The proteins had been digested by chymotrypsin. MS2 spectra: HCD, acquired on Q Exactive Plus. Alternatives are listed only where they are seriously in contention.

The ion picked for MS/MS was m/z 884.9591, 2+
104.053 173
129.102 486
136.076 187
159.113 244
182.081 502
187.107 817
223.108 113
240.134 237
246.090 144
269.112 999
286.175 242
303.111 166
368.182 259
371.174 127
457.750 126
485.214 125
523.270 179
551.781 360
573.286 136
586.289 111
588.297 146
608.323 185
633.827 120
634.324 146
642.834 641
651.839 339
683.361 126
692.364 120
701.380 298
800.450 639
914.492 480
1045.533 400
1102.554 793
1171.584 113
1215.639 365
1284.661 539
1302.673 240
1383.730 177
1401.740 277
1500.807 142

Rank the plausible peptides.
KVASSDLVNMGISVVSY
Estimated confidence: firm, 99%

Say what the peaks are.
y2 (269.11), int(SV) (187.11), b11 (1102.55), b13-H2O++ (642.83), b8 (800.45), b13-H2O (1284.66), y1 (182.08), b9 (914.49), b10 (1045.53), b12 (1215.64), b11++ (551.78), b13++ (651.84), b7 (701.38), b14 (1401.74), y3 (368.18), int(SV-CO) (159.11), int(SVV) (286.18), b13 (1302.67), Imm-Y (136.08), b12++ (608.32), b10++ (523.27), b14-H2O (1383.73), Imm-M (104.05), int(NMG) (303.11), b6 (588.30), int(NM) (246.09), b15 (1500.81), b9++ (457.75), b14-H2O++ (692.36)

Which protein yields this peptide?
Flotillin-1 (FLOT1, O75955), residues 133 to 149.

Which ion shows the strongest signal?
The identity of the m/z 269.112 peak is y2: the last 2 residues (SY), charge 1+.